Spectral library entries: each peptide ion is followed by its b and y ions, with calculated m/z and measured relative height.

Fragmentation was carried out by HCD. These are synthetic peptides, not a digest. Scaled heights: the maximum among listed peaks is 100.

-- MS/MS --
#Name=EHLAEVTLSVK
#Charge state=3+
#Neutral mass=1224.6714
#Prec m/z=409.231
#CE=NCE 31
Ion at 147.113, int. 82 y1
Ion at 223.652, int. 4 y4(2+)
Ion at 226.119, int. 5 b4(2+)
Ion at 246.181, int. 25 y2
Ion at 267.109, int. 37 b2
Ion at 274.176, int. 10 y5(2+)
Ion at 290.640, int. 2 b5(2+)
Ion at 323.710, int. 1 y6(2+)
Ion at 333.213, int. 60 y3
Ion at 380.193, int. 29 b3
Ion at 388.232, int. 1 y7(2+)
Ion at 390.698, int. 1 b7(2+)
Ion at 446.297, int. 49 y4
Ion at 447.240, int. 2 b8(2+)
Ion at 451.230, int. 32 b4
Ion at 540.290, int. 1 b10(2+)
Ion at 547.345, int. 100 y5
Ion at 580.273, int. 66 b5
Ion at 646.413, int. 18 y6
Ion at 679.341, int. 37 b6
Ion at 775.456, int. 1 y7
Ion at 780.389, int. 6 b7

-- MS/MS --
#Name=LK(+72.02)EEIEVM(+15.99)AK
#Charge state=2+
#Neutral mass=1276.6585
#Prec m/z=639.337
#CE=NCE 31
Ion at 147.113, int. 78 y1
Ion at 218.150, int. 35 y2
Ion at 297.152, int. 12 y5(2+)
Ion at 314.207, int. 100 b2
Ion at 343.192, int. 16 b5(2+)
Ion at 353.694, int. 5 y6(2+)
Ion at 365.185, int. 14 y3
Ion at 443.250, int. 20 b3
Ion at 457.247, int. 7 b7(2+)
Ion at 464.254, int. 19 y4
Ion at 572.293, int. 8 b4
Ion at 582.794, int. 21 y9(2+)
Ion at 593.296, int. 26 y5
Ion at 685.377, int. 8 b5
Ion at 706.380, int. 15 y6
Ion at 814.419, int. 4 b6
Ion at 835.423, int. 30 y7
Ion at 964.466, int. 51 y8
Ion at 1060.523, int. 5 b8

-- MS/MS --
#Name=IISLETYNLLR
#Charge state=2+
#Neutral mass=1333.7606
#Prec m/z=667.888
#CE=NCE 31
Ion at 175.119, int. 11 y1
Ion at 227.175, int. 31 b2
Ion at 288.203, int. 9 y2
Ion at 314.207, int. 12 b3
Ion at 339.700, int. 1 y5(2+)
Ion at 401.287, int. 3 y3
Ion at 427.292, int. 1 b4
Ion at 511.287, int. 2 y8(2+)
Ion at 515.330, int. 5 y4
Ion at 611.346, int. 1 y10(2+)
Ion at 657.382, int. 1 b6
Ion at 678.393, int. 11 y5
Ion at 779.441, int. 29 y6
Ion at 820.445, int. 1 b7
Ion at 908.484, int. 29 y7
Ion at 934.488, int. 1 b8
Ion at 1021.568, int. 20 y8
Ion at 1047.572, int. 1 b9
Ion at 1108.600, int. 100 y9
Ion at 1221.684, int. 4 y10

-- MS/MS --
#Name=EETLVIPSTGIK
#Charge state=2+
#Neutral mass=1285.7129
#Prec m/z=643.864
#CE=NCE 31
Ion at 147.113, int. 7 y1
Ion at 259.092, int. 16 b2
Ion at 260.197, int. 15 y2
Ion at 301.679, int. 1 y6(2+)
Ion at 317.218, int. 4 y3
Ion at 358.221, int. 1 y7(2+)
Ion at 360.140, int. 19 b3
Ion at 418.266, int. 4 y4
Ion at 473.224, int. 7 b4
Ion at 505.298, int. 5 y5
Ion at 572.293, int. 5 b5
Ion at 602.351, int. 100 y6
Ion at 685.377, int. 1 b6
Ion at 715.435, int. 66 y7
Ion at 814.503, int. 45 y8
Ion at 927.587, int. 11 y9
Ion at 1028.635, int. 16 y10
Ion at 1157.678, int. 1 y11

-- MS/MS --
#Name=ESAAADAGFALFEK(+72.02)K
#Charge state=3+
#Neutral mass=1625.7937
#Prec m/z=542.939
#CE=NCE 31
Ion at 147.113, int. 42 y1
Ion at 217.082, int. 14 b2
Ion at 347.229, int. 48 y2
Ion at 368.716, int. 14 y5(2+)
Ion at 476.271, int. 26 y3
Ion at 506.279, int. 2 y8(2+)
Ion at 545.220, int. 9 b6
Ion at 616.257, int. 4 b7
Ion at 623.340, int. 100 y4
Ion at 673.279, int. 29 b8
Ion at 736.424, int. 71 y5
Ion at 807.461, int. 41 y6
Ion at 820.347, int. 10 b9
Ion at 954.529, int. 7 y7
Ion at 1004.468, int. 1 b11
Ion at 1011.551, int. 10 y8
Ion at 1082.588, int. 1 y9

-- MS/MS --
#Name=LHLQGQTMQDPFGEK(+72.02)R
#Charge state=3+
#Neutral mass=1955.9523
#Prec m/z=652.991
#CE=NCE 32
Ion at 175.119, int. 20 y1
Ion at 246.650, int. 1 b4(2+)
Ion at 251.150, int. 23 b2
Ion at 252.642, int. 1 y3(2+)
Ion at 339.190, int. 3 b6(2+)
Ion at 354.687, int. 5 y5(2+)
Ion at 364.234, int. 8 b3
Ion at 375.235, int. 18 y2
Ion at 389.714, int. 10 b7(2+)
Ion at 403.214, int. 51 y6(2+)
Ion at 455.234, int. 1 b8(2+)
Ion at 460.727, int. 8 y7(2+)
Ion at 492.293, int. 14 b4
Ion at 504.278, int. 2 y3
Ion at 519.263, int. 1 b9(2+)
Ion at 524.757, int. 4 y8(2+)
Ion at 561.299, int. 26 y4
Ion at 590.277, int. 2 y9(2+)
Ion at 677.373, int. 14 b6
Ion at 704.830, int. 2 y11(2+)
Ion at 708.367, int. 24 y5
Ion at 727.348, int. 1 b13(2+)
Ion at 733.341, int. 2 y12(2+)
Ion at 778.421, int. 24 b7
Ion at 805.420, int. 100 y6
Ion at 853.912, int. 1 y14(2+)
Ion at 909.461, int. 11 b8
Ion at 920.447, int. 19 y7
Ion at 1037.520, int. 1 b9
Ion at 1048.506, int. 12 y8
Ion at 1152.547, int. 9 b10
Ion at 1179.546, int. 1 y9
Ion at 1249.599, int. 1 b11
Ion at 1280.594, int. 1 y10

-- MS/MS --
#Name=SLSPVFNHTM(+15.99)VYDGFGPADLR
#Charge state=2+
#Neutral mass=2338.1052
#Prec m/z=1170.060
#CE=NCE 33
Ion at 175.119, int. 21 y1
Ion at 201.123, int. 11 b2
Ion at 288.155, int. 6 b3
Ion at 288.203, int. 100 y2
Ion at 385.208, int. 3 b4
Ion at 403.230, int. 6 y3
Ion at 484.277, int. 6 b5
Ion at 571.320, int. 7 y5
Ion at 628.341, int. 13 y6
Ion at 745.388, int. 2 b7
Ion at 797.870, int. 5 y14(2+)
Ion at 832.431, int. 66 y8
Ion at 854.891, int. 4 y15(2+)
Ion at 882.447, int. 5 b8
Ion at 947.458, int. 11 y9
Ion at 983.495, int. 6 b9
Ion at 1026.486, int. 6 y18(2+)
Ion at 1110.521, int. 21 y10
Ion at 1209.590, int. 14 y11
Ion at 1356.625, int. 5 y12
Ion at 1457.673, int. 7 y13
Ion at 1507.689, int. 3 b13
Ion at 1594.732, int. 5 y14
Ion at 1708.775, int. 3 y15

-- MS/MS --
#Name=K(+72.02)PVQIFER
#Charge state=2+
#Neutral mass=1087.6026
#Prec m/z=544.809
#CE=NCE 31
Ion at 175.119, int. 52 y1
Ion at 298.176, int. 34 b2
Ion at 304.162, int. 8 y2
Ion at 393.231, int. 3 b6(2+)
Ion at 397.245, int. 45 b3
Ion at 444.751, int. 48 y7(2+)
Ion at 451.230, int. 41 y3
Ion at 525.303, int. 16 b4
Ion at 564.314, int. 56 y4
Ion at 638.387, int. 8 b5
Ion at 692.373, int. 56 y5
Ion at 791.441, int. 58 y6
Ion at 888.494, int. 100 y7
Ion at 914.498, int. 2 b7

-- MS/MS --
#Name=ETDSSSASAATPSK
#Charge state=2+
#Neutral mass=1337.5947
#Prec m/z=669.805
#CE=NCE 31
Ion at 147.113, int. 11 y1
Ion at 231.098, int. 18 b2
Ion at 234.145, int. 11 y2
Ion at 331.198, int. 100 y3
Ion at 346.124, int. 5 b3
Ion at 432.245, int. 50 y4
Ion at 433.157, int. 5 b4
Ion at 497.246, int. 1 y11(2+)
Ion at 503.282, int. 17 y5
Ion at 520.189, int. 1 b5
Ion at 574.320, int. 13 y6
Ion at 605.283, int. 1 y13(2+)
Ion at 607.221, int. 2 b6
Ion at 661.352, int. 44 y7
Ion at 678.258, int. 1 b7
Ion at 732.389, int. 31 y8
Ion at 765.290, int. 1 b8
Ion at 819.421, int. 45 y9
Ion at 836.327, int. 1 b9
Ion at 906.453, int. 31 y10
Ion at 907.364, int. 1 b10
Ion at 993.485, int. 19 y11
Ion at 1108.512, int. 27 y12
Ion at 1209.559, int. 1 y13

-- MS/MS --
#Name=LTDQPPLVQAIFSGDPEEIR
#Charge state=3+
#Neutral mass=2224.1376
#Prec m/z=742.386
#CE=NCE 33
Ion at 175.119, int. 10 y1
Ion at 215.139, int. 9 b2
Ion at 288.203, int. 12 y2
Ion at 322.174, int. 3 y5(2+)
Ion at 330.166, int. 2 b3
Ion at 408.198, int. 1 y7(2+)
Ion at 417.246, int. 5 y3
Ion at 458.225, int. 9 b4
Ion at 525.249, int. 1 y9(2+)
Ion at 546.288, int. 2 y4
Ion at 555.277, int. 4 b5
Ion at 643.341, int. 100 y5
Ion at 652.330, int. 3 b6
Ion at 758.368, int. 5 y6
Ion at 765.414, int. 18 b7
Ion at 815.389, int. 22 y7
Ion at 864.483, int. 14 b8
Ion at 884.467, int. 5 y16(2+)
Ion at 902.421, int. 33 y8
Ion at 948.497, int. 1 y17(2+)
Ion at 992.541, int. 5 b9
Ion at 1049.490, int. 46 y9
Ion at 1063.578, int. 13 b10
Ion at 1162.574, int. 8 y10
Ion at 1176.662, int. 2 b11
Ion at 1233.611, int. 6 y11
Ion at 1361.670, int. 1 y12

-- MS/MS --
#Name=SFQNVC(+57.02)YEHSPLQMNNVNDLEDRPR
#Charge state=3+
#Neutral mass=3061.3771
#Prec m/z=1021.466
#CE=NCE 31
Ion at 175.119, int. 28 y1
Ion at 214.640, int. 43 y3(2+)
Ion at 235.108, int. 21 b2
Ion at 272.172, int. 22 y2
Ion at 363.166, int. 13 b3
Ion at 393.217, int. 55 y6(2+)
Ion at 428.273, int. 55 y3
Ion at 477.209, int. 44 b4
Ion at 507.752, int. 8 y8(2+)
Ion at 543.300, int. 14 y4
Ion at 557.286, int. 5 y9(2+)
Ion at 576.278, int. 36 b5
Ion at 614.307, int. 21 y10(2+)
Ion at 671.329, int. 31 y11(2+)
Ion at 672.342, int. 7 y5
Ion at 736.308, int. 6 b6
Ion at 736.849, int. 12 y12(2+)
Ion at 785.426, int. 9 y6
Ion at 800.878, int. 3 y13(2+)
Ion at 905.947, int. 80 y15(2+)
Ion at 949.463, int. 57 y16(2+)
Ion at 1014.496, int. 7 y8
Ion at 1017.992, int. 74 y17(2+)
Ion at 1028.414, int. 1 b8
Ion at 1082.514, int. 1 y18(2+)
Ion at 1113.565, int. 3 y9
Ion at 1139.486, int. 1 b19(2+)
Ion at 1164.045, int. 26 y19(2+)
Ion at 1165.473, int. 9 b9
Ion at 1244.061, int. 100 y20(2+)
Ion at 1252.505, int. 15 b10
Ion at 1293.595, int. 14 y21(2+)
Ion at 1350.616, int. 40 y22(2+)
Ion at 1949.827, int. 1 b16